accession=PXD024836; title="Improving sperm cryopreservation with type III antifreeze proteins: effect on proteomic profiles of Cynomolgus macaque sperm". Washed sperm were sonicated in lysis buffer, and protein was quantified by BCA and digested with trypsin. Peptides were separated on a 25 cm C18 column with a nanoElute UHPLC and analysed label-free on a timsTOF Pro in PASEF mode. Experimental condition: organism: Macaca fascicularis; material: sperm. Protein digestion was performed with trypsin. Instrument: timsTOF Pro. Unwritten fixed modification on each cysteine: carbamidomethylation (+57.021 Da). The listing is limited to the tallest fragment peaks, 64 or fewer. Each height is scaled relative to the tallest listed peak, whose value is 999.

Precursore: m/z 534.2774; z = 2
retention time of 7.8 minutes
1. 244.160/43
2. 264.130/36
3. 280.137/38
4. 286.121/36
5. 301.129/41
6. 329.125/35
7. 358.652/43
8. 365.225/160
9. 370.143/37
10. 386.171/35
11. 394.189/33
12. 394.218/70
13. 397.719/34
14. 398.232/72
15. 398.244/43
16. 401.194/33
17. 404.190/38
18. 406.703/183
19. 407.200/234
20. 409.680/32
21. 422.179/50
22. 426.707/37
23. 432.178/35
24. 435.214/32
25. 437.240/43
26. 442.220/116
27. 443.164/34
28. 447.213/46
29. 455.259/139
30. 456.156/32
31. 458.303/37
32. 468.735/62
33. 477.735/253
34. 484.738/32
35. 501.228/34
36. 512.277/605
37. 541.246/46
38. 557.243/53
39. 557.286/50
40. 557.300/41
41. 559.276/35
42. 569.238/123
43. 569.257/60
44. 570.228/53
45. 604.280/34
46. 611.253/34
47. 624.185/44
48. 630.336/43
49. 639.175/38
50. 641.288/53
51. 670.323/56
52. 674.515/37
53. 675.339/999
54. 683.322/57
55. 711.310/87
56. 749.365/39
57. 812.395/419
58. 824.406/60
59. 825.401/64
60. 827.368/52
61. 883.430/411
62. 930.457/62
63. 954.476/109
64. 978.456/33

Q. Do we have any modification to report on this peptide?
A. No, nothing to report.

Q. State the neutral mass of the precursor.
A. It is 1066.540 Da, since (m/z − 1.00728) × 2 gives that value.

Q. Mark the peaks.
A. 244.160 is y2 | 398.232 is y4 | 455.259 is y5 | 512.277 is y6 | 675.339 is y7 | 812.395 is y8 | 406.703 is y8++ | 883.430 is y9 | 442.220 is y9++ | 954.476 is y10 | 477.735 is y10++ | 670.323 is b7 | 824.406 is b9 | 749.365 is b8-H2O | 280.137 is internal-AAH

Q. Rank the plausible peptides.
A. IAAHYGGPGPK - 0.99

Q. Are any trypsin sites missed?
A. Missed sites: 0.

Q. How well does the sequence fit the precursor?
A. Theoretical m/z = 534.2853, thus error = -14.7 ppm.

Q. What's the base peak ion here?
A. m/z 675.339 corresponds to y7, i.e. the last 7 residues (YGGPGPK), charge 1+.